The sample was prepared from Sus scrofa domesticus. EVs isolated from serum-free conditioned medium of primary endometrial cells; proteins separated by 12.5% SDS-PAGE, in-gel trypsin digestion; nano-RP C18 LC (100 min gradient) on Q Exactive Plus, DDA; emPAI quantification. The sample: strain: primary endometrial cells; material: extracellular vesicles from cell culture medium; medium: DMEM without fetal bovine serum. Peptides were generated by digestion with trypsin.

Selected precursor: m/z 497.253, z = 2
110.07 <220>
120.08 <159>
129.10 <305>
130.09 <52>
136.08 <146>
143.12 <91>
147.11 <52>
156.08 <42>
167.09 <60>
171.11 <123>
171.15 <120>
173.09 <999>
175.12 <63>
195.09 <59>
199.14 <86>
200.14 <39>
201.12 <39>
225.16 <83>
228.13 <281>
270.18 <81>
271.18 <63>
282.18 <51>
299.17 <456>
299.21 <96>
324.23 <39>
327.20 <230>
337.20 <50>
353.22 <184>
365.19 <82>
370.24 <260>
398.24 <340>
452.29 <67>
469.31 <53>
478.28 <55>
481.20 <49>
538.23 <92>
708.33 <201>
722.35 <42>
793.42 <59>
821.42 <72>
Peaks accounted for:
  173.09 y2+ +PG
  171.11 b2+ +AV
  228.13 b3+ +G
  365.19 b4+ +H
  478.28 b5+ +L
  708.33 b7+ +DD
  821.42 b8+ +L
  143.12 a2+
  200.14 a3+
  337.20 a4+
  793.42 a8+
  481.20 internal HLDD
  110.07 immonium H
Suggested sequence: AVGHLDDLPG
Confidence: 99%
Mods: none | Elemental formula: C43H68N12O15 | Theoretical neutral mass: 992.4927 Da | Matched intensity: 41% | Backbone bonds with an ion: 6 of 9 | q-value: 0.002 | Peptide ends: one end was not made by the enzyme | Order not shown by the fragments: A1-V2, P9-G10